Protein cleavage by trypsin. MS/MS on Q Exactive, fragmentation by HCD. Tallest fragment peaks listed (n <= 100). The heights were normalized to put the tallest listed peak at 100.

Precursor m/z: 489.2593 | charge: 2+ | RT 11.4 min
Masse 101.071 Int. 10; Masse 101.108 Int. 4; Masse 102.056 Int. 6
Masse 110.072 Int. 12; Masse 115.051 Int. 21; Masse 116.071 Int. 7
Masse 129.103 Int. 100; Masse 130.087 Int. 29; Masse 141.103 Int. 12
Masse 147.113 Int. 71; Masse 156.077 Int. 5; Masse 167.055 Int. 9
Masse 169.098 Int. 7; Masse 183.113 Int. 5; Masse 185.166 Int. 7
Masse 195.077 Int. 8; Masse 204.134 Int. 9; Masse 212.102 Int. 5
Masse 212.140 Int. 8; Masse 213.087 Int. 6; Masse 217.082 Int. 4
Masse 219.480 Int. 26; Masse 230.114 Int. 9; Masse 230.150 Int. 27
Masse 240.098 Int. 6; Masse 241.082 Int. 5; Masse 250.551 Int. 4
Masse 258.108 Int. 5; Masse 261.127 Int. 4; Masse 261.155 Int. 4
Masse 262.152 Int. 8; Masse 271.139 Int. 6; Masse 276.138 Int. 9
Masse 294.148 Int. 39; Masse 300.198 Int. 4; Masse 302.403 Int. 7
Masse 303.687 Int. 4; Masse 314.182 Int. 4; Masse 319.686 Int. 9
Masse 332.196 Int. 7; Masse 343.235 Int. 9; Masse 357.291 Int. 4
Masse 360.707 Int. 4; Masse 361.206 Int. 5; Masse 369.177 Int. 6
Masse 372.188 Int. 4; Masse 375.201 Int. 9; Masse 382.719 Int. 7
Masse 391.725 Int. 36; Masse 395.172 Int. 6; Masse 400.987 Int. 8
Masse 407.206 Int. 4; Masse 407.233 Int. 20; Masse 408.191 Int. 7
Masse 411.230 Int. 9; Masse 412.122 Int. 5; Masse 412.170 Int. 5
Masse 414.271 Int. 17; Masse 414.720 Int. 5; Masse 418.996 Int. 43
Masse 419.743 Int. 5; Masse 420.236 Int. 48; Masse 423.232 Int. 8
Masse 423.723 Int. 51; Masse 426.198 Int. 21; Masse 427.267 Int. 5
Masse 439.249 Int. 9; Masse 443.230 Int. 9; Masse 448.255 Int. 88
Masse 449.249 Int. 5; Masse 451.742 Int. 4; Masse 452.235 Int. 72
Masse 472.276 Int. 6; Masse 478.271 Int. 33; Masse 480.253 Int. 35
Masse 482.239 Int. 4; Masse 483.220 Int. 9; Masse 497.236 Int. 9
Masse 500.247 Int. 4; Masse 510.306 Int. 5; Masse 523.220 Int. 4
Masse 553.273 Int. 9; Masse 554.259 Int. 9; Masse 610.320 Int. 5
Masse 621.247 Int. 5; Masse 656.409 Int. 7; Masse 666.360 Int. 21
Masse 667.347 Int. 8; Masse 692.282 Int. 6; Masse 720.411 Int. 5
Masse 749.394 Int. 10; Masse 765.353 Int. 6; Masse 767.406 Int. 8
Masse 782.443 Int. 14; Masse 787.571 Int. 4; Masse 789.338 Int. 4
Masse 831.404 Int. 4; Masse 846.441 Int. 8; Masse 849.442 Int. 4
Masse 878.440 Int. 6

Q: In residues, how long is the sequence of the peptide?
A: The peptide is 7 residues long.

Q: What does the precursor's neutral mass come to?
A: First m/z − 1.00728, then × 2: 976.504 Da.

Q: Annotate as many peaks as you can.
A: 101.071 -> a1 | 101.108 -> immonium K | 102.056 -> immonium E | 129.103 -> y1-H2O | 130.087 -> y1-NH3 | 147.113 -> y1 | 230.114 -> a2 | 230.150 -> y2-CH4SO | 240.098 -> b2-H2O | 241.082 -> b2-NH3 | 258.108 -> b2 | 276.138 -> y2-H2O | 294.148 -> y2 | 343.235 -> y3-CH4SO | 360.707 -> y5++ | 407.233 -> y3 | 414.271 -> y4-CH4SO | 427.267 -> int K[GG]AL | 478.271 -> y4 | 480.253 -> parent-H2O++ | 482.239 -> b3-H2O | 483.220 -> b3-NH3 | 500.247 -> b3 | 553.273 -> b4-H2O | 554.259 -> b4-NH3 | 656.409 -> y5-CH4SO | 666.360 -> b5-H2O | 667.347 -> b5-NH3 | 720.411 -> y5 | 767.406 -> b6-CH4SO | 831.404 -> b6 | 849.442 -> y6

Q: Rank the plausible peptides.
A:
1. QEK[GG]ALM[Oxidation]K - 99%